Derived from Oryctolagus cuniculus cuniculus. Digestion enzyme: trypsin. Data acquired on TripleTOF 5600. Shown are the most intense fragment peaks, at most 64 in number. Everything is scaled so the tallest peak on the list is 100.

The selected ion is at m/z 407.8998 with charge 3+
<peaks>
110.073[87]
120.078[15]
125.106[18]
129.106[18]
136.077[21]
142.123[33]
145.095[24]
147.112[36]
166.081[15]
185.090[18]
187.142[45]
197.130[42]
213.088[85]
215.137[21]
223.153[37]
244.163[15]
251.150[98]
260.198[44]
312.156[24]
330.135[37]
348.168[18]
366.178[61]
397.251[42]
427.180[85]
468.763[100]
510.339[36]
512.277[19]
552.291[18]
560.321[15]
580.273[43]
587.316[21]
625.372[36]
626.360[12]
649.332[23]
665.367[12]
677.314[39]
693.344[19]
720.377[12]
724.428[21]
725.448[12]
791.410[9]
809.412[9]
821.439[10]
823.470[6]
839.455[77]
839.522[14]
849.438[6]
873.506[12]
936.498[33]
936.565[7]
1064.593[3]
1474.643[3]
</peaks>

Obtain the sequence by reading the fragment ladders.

Precursor m/z = 407.8998, charge = 3+, neutral mass = 1220.678 Da.

y-ion series, C-terminus onward, starting at 19.018 (water plus a proton):
y1 147.112: +128.094 = K
y2 260.198: +113.086 = L/I
y3 397.251: +137.053 = H
y4 510.339: +113.088 = L/I
y5 625.372: +115.033 = D
y6 724.428: +99.056 = V
y7 839.455: +115.027 = D
y8 936.498: +97.043 = P
End of the y ladder to MH+: 285.19 = an open gap

That gives [285.19]PDVDLHLK; these steps do not settle the rest. L is written for L/I.

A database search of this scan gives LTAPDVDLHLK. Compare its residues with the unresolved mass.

285.19 Da is LTA, whose residues add up to 285.169.
The peptide's calculated mass is 1220.676 Da.

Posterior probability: 0.99
What each peak is: y8(2+) at 468.763, int LH at 251.150, imm(H) at 110.073, int PDVD at 427.180, y7 at 839.455, int DLH at 366.178, a2 at 187.142, y2 at 260.198, y3 at 397.251, b2-18 at 197.130, int LH-28 at 223.153, y4 at 510.339, y5 at 625.372, y1 at 147.112, y8 at 936.498, b2 at 215.137, y6 at 724.428, y7-18 at 821.439